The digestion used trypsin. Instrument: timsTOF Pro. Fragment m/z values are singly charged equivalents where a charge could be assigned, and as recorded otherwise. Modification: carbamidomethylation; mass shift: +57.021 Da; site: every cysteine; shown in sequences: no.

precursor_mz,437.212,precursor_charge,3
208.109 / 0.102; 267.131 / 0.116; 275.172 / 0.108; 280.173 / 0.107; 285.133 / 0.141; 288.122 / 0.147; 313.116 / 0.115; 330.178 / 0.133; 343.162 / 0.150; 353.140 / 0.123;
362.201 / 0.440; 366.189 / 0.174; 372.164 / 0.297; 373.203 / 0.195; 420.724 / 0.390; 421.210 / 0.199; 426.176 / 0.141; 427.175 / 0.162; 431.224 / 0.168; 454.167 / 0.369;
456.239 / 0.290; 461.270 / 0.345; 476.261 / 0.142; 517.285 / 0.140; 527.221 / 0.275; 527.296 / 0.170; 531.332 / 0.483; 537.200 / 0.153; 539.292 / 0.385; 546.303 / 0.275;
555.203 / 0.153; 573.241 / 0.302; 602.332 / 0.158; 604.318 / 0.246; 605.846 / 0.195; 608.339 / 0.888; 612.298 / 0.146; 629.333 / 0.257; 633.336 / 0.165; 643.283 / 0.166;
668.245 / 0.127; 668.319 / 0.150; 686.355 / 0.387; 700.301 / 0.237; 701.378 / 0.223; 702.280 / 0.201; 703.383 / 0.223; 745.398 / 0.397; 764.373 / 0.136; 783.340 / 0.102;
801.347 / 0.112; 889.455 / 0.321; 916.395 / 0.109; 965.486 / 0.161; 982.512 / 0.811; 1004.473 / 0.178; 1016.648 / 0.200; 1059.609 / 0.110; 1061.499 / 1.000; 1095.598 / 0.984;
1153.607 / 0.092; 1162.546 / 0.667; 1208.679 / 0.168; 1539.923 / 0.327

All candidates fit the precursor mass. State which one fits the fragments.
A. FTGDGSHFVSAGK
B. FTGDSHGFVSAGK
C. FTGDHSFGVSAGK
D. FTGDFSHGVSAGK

It is A, FTGDGSHFVSAGK. A count of matched b and y ions gives 11 for A, 9 for B, 7 for C and 7 for D.

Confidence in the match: 99%
Peak identities: 275.172 is y3, 362.201 is y4, 372.164 is SHF internal, 373.203 is y7^2, 461.270 is y5, 608.339 is y6, 702.280 is b7, 745.398 is y7, 889.455 is y9, 1004.473 is y10, 1061.499 is y11, 1162.546 is y12